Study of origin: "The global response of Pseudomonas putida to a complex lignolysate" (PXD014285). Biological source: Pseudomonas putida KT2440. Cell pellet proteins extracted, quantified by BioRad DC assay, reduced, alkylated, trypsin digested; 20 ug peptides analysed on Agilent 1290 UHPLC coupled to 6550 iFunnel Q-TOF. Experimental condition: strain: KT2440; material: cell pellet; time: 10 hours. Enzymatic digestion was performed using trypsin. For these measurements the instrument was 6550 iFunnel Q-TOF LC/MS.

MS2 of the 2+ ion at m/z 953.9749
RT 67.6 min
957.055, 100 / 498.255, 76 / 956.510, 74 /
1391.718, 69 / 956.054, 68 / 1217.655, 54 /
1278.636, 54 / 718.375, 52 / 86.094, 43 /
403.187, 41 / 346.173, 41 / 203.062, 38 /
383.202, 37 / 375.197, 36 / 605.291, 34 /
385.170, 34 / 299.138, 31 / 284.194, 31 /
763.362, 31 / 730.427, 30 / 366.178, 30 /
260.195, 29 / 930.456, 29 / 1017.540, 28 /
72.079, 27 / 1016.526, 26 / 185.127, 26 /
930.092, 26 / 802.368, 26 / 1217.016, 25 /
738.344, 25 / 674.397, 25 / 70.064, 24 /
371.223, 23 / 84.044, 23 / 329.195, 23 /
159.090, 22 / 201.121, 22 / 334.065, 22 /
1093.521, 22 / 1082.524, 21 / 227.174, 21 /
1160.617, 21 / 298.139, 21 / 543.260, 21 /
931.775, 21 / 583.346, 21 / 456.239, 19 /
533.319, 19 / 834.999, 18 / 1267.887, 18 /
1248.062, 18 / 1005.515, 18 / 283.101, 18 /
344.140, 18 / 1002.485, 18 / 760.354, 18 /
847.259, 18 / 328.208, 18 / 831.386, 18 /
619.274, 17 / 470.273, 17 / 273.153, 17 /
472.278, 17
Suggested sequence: SIDSIIDFAQVITEAER
Certainty: possible, 45%
Next best: SIDSIIDFAQVLTEAER (possible, 45%)
The sequence fits with Ile and with Leu.
Fragment matches, assuming the first: 375.197 -> y3+; 605.291 -> y5+; 718.375 -> y6+; 1016.526 -> y9+; 1278.636 -> y11+; 1391.718 -> y12+; 201.121 -> b2+; 403.187 -> b4+; 298.139 -> b3-H2O+; 385.170 -> b4-H2O+; 498.255 -> b5-H2O+; 72.079 -> imm. V; 84.044 -> imm. E-H2O; 86.094 -> imm. L/I